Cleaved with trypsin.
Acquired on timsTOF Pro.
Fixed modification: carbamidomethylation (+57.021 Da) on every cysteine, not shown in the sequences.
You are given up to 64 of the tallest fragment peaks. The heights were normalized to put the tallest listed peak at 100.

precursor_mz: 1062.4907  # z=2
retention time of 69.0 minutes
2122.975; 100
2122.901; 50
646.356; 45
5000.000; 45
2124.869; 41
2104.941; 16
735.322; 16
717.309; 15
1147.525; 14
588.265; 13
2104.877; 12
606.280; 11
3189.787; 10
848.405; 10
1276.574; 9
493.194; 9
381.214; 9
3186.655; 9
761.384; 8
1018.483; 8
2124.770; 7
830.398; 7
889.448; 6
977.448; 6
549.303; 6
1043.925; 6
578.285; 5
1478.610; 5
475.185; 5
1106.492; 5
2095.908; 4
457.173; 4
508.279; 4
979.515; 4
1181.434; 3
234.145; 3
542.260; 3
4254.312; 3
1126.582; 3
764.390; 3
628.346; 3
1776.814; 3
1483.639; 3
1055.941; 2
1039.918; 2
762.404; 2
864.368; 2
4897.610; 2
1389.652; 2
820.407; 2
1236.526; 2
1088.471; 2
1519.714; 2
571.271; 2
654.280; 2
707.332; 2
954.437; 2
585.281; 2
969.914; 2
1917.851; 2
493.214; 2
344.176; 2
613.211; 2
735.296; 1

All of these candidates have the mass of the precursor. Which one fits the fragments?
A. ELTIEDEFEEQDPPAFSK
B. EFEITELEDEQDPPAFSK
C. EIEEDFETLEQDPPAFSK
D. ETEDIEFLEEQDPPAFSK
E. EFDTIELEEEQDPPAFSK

It is E, EFDTIELEEEQDPPAFSK. Matched b and y fragment ions: 12 for A, 9 for B, 9 for C, 12 for D and 17 for E.

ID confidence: near certain
Annotated peaks:
| m/z | ion |
|---|---|
| 646.356 | y6+ |
| 735.322 | b6+ |
| 717.309 | b6-H2O+ |
| 1147.525 | y10+ |
| 588.265 | b5-H2O+ |
| 606.280 | b5+ |
| 848.405 | b7+ |
| 1276.574 | y11+ |
| 493.194 | b4+ |
| 381.214 | y3+ |
| 761.384 | y7+ |
| 1018.483 | y9+ |
| 830.398 | b7-H2O+ |
| 889.448 | y8+ |
| 977.448 | b8+ |
| 549.303 | y5+ |
| 578.285 | a5+ |
| 1478.610 | b12+ |
| 475.185 | b4-H2O+ |
| 1106.492 | b9+ |
| 234.145 | y2+ |
| 628.346 | y6-H2O+ |
| 1389.652 | y12+ |
| 820.407 | a7+ |
| 1088.471 | b9-H2O+ |